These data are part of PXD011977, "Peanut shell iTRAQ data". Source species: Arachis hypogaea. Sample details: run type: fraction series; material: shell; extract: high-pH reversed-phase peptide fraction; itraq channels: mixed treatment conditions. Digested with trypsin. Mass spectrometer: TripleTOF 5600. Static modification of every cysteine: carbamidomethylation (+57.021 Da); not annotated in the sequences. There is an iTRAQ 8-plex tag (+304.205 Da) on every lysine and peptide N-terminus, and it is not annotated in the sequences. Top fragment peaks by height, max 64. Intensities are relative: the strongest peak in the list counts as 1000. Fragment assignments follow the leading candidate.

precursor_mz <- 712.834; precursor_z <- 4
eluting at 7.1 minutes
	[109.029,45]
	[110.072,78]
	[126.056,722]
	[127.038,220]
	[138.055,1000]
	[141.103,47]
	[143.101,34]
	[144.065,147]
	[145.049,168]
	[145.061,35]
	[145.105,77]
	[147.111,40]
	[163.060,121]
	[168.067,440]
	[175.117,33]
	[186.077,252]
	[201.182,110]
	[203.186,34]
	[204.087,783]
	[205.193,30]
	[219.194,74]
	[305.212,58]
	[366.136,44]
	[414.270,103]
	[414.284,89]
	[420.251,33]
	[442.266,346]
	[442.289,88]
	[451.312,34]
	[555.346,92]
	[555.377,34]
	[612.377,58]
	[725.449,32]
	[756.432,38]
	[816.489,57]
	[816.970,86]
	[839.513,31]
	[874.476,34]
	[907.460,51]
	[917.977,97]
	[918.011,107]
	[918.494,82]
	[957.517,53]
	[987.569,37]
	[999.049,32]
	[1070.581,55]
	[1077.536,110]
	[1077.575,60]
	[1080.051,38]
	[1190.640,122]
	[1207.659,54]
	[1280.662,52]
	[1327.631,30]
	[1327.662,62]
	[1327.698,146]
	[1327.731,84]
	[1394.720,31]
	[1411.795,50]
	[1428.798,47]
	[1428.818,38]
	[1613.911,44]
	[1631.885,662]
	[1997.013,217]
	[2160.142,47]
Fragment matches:
175.117  y1 +R
874.476  y8
987.569  y9 +I
442.266  b1 +H
555.346  b2 +I
612.377  b3 +G
725.449  b4 +I
839.513  b5 +N
420.251  b5++
414.270  a1
138.055  HexNAc fragment
144.065  HexNAc fragment
168.067  HexNAc-2H2O
186.077  HexNAc-H2O
204.087  HexNAc
366.136  HexHexNAc
917.977  Y2++
1080.051  Y4++
1428.818  Y0
1631.885  Y1
1997.013  Y3
110.072  Imm-H
305.212  cleaved tag
Best candidate: HIGINVN[Glycan:HexNAc3Hex5]TTR, probability 90%
Modifications: an N-glycan of composition HexNAc3Hex5 on N7 | Share of listed intensity explained: 57% | Precursor neutral mass: 2847.307 Da